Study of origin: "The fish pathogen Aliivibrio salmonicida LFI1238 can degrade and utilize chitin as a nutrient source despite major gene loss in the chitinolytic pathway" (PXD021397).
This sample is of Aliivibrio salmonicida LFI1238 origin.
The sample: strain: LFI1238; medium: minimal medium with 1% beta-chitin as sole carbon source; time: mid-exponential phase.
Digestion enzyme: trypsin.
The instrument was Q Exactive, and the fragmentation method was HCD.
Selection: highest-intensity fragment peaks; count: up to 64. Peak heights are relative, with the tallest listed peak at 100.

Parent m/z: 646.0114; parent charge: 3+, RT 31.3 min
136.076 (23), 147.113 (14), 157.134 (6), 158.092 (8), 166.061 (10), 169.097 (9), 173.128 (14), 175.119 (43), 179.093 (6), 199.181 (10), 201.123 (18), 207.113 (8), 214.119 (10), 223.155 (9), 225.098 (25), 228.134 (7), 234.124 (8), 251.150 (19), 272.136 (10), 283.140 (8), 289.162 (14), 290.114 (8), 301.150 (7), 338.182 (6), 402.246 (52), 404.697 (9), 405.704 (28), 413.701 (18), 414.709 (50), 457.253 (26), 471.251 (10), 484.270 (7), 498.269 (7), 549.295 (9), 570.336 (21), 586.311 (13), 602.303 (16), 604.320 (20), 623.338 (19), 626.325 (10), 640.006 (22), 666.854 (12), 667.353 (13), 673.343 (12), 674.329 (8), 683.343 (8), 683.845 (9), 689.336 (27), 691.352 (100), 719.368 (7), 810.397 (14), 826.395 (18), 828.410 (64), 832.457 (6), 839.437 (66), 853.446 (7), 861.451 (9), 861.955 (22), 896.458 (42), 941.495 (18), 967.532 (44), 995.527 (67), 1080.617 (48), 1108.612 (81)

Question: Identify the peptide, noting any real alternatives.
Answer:
1. GGVSLRPGDGVIHSW(ox)LNR, 0.90

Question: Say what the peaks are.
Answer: y1-NH3 (158.092), internal-SL-CO (173.128), y1 (175.119), internal-SL (201.123), b3 (214.119), internal-IH-CO (223.155), internal-HS (225.098), internal-LN (228.134), internal-IH (251.150), y2-NH3 (272.136), b4-H2O (283.140), y2 (289.162), internal-SW(ox) (290.114), b4 (301.150), internal-IHS (338.182), y3 (402.246), y6-H2O^2+ (405.704), y6^2+ (414.709), y7^2+ (471.251), b11^2+ (498.269), y9^2+ (549.295), b6 (570.336), y4-H2O (586.311), y4 (604.320), b13^2+ (623.338), p-H2O^3+ (640.006), b14^2+ (666.854), b14^2+ 13C (667.353), y5-H2O (673.343), y5-NH3 (674.329), y12^2+ (683.845), y5 (691.352), y6-H2O (810.397), y6 (828.410), b9 (839.437), y15-NH3^2+ (853.446), y15^2+ (861.955), b10 (896.458), y7 (941.495), a11 (967.532), b11 (995.527), a12 (1080.617), b12 (1108.612)